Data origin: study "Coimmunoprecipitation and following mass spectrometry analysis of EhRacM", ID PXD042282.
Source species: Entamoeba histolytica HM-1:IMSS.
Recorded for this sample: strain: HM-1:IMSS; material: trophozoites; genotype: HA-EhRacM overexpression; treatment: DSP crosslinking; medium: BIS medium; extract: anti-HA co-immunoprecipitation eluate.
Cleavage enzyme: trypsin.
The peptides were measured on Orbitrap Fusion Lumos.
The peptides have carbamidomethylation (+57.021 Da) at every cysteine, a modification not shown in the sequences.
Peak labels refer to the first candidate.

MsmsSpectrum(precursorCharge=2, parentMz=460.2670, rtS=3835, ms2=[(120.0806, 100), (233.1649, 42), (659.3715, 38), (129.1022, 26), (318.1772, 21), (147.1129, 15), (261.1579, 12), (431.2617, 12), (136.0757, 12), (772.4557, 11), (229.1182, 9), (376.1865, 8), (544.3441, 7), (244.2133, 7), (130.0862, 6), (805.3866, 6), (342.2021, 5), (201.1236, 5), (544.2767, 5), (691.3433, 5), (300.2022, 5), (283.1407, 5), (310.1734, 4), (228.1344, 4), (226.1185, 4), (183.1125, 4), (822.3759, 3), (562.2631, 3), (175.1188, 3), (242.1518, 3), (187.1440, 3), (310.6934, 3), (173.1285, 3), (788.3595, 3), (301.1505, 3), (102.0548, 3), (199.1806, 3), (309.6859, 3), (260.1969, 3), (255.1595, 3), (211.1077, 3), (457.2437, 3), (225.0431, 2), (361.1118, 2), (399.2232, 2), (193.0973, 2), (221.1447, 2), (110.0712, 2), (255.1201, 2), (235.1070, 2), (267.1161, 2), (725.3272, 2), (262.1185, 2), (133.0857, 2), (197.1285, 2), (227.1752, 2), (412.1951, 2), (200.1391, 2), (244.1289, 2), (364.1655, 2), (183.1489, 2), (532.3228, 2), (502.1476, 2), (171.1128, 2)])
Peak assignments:
147.1129 → y_1 +K
318.1772 → y_3 +GN
431.2617 → y_4 +I
544.3441 → y_5 +L
772.4557 → y_7 +LD
261.1579 → b_2 +FL
376.1865 → b_3 +D
659.3715 → b_6 +LIG
129.1022 → y_1-H2O
130.0862 → y_1-NH3
244.1289 → y_2-NH3
301.1505 → y_3-NH3
233.1649 → a_2
171.1128 → internal IG
199.1806 → internal LI-CO
201.1236 → internal LD-CO
227.1752 → internal LI
229.1182 → internal LD
342.2021 → internal LDL
399.2232 → internal DLIG
120.0806 → imm(F)
Top hit: FLDLIGNK
Assignment confidence: high, 85%
Other contenders: FLDLLGNK (very low, 15%)
Mods: none
Molecular formula: C43H70N10O12
Monoisotopic mass: 918.5175 Da
Precursor error: +2.2 ppm
Bond coverage: 7 of 7